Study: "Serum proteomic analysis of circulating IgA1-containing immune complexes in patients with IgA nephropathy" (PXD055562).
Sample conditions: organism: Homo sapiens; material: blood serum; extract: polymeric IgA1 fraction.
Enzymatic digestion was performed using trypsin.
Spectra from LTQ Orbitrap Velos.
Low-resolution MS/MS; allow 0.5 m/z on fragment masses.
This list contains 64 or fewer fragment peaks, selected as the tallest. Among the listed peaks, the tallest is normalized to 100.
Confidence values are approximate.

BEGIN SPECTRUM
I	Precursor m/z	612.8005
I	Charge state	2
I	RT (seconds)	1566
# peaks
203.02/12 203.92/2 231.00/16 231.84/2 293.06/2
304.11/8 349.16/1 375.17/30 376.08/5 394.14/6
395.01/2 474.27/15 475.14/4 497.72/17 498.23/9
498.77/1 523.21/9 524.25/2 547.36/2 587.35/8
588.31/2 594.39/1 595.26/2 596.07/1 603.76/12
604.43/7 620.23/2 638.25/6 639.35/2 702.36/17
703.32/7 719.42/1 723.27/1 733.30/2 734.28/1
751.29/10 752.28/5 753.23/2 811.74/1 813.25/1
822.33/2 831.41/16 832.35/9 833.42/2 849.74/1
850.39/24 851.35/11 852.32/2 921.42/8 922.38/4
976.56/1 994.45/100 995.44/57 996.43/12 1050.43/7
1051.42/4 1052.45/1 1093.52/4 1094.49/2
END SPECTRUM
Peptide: ETGSFTRAAER
Certainty: 60%
Also possible: ETFMEIDLAR - 5%
The evidence is split between these peptides.
Observed mass: 1223.586 Da
Fragment ions (top candidate):
* 203.02 = a2
* 231.00 = b2
* 304.11 = y2
* 375.17 = y3 or b4
* 497.72 = y9²⁺
* 595.26 = a6
* 603.76 = p-H2O²⁺
* 751.29 = a7
* 822.33 = a8
* 850.39 = y7 or b8
* 921.42 = b9
* 922.38 = b9 iso1
* 994.45 = y9
* 995.44 = y9 iso1
* 1050.43 = b10
* 1051.42 = b10 iso1